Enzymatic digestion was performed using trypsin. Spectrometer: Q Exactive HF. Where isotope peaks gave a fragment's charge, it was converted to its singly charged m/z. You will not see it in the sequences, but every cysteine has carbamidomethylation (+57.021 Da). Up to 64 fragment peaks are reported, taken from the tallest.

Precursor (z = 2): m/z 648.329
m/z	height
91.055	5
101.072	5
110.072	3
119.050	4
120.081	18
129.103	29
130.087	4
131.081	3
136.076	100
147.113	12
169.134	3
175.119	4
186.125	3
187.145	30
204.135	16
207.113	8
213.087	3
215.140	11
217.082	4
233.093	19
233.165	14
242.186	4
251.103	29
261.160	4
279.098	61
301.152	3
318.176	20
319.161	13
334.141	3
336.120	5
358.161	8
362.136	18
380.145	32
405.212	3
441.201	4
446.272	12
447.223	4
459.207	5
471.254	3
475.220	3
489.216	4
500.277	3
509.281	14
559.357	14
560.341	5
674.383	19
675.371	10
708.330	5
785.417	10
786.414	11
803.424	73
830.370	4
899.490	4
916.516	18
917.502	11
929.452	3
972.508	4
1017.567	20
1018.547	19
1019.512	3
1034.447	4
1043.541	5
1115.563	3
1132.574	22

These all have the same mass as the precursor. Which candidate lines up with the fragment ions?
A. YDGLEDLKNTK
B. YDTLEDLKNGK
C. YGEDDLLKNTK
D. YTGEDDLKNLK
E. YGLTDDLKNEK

B, i.e. YDTLEDLKNGK. b and y ions matched: 6 for A, 13 for B, 2 for C, 2 for D and 2 for E.

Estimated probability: 0.99
Peak identities: 136.08 imm. Y, 803.42 y7, 279.10 b2, 380.15 b3, 187.15 int(TL-CO), 129.10 y1-H2O, 251.10 a2, 1132.57 y10, 318.18 y3, 1017.57 y9, 674.38 y6, 916.52 y8, 362.14 b3-H2O, 204.14 y2, 559.36 y5, 509.28 y9(2+), 446.27 y4, 147.11 y1, 215.14 int(TL), 785.42 y7-H2O, 358.16 int(LED), 459.21 int(DTLE), 130.09 y1-NH3, 242.19 int(LK), 899.49 y8-NH3, 217.08 int(DT), 471.25 int(DLKN), 500.28 y9-H2O(2+), 301.15 y3-NH3, 1115.56 y10-NH3, 475.22 b4-H2O, 186.13 y2-H2O